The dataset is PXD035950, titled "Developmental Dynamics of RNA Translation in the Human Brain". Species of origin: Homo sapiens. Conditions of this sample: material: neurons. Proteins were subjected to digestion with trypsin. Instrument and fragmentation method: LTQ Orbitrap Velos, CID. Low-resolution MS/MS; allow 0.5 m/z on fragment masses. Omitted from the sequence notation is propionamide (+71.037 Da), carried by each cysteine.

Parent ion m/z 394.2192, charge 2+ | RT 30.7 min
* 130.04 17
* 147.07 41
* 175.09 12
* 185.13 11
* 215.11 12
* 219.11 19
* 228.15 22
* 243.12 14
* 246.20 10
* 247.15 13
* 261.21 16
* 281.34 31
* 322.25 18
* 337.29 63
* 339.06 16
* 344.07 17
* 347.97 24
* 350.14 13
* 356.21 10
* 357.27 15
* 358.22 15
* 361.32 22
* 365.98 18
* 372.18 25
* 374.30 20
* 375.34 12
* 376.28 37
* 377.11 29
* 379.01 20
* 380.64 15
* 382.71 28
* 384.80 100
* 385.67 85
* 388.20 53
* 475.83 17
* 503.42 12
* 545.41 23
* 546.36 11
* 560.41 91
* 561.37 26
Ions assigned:
147.07,y1
261.21,y2
374.30,y3
503.42,y4
560.41,y5
337.29,y6^2
365.98,y7^2
228.15,b3
384.80,precursor-H2O^2
561.37,y5 13C
Best hit: GGIGELNK, high
Formula: C33H58N10O12
Precursor error: +0.4 ppm
Explained intensity: 39%
Bond coverage: 7 of 7
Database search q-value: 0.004
Neutral mass: 786.424 Da
Peptide ends: one end was not made by the enzyme
Order not shown by the fragments: none